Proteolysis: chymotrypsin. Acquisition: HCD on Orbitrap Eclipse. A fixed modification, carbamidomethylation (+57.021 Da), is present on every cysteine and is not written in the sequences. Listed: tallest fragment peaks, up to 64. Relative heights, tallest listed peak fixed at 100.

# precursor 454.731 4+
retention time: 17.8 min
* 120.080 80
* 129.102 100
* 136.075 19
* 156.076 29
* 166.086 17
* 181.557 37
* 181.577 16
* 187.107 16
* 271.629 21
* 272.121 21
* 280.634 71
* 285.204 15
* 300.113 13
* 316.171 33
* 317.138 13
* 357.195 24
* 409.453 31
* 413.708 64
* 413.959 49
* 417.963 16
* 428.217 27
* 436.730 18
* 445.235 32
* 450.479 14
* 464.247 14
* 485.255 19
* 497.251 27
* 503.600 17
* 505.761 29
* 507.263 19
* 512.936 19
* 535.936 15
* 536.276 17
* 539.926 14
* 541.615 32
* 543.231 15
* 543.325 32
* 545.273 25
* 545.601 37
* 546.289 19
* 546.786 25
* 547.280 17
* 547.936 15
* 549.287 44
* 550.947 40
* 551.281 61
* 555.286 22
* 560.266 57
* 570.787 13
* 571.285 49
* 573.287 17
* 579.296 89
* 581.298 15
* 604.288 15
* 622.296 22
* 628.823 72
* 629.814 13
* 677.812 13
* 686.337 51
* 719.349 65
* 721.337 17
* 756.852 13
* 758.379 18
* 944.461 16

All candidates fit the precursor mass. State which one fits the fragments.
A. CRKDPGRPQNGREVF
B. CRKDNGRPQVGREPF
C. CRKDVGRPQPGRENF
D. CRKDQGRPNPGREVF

(C)
Matched b and y ions per candidate: 8 for A, 8 for B, 16 for C and 8 for D.

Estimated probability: 99%
Peaks accounted for: 120.08 (imm F); 166.09 (y1); 271.63 (b4-18^2); 272.12 (b4-17^2); 280.63 (b4^2); 285.20 (int(RK)); 300.11 (b2-17); 317.14 (b2); 428.22 (b7-17^2); 436.73 (b7^2); 445.24 (b3); 450.48 (prec-17^4); 485.26 (b8^2); 512.94 (b13^3); 543.23 (b4-17); 549.29 (b9^2); 550.95 (b14^3); 551.28 (b14^3 M+1); 560.27 (b4); 570.79 (y10-17^2); 579.30 (y10^2); 604.29 (y5-18); 622.30 (y5); 628.82 (y11^2); 686.34 (y12^2); 719.35 (y6); 944.46 (y8)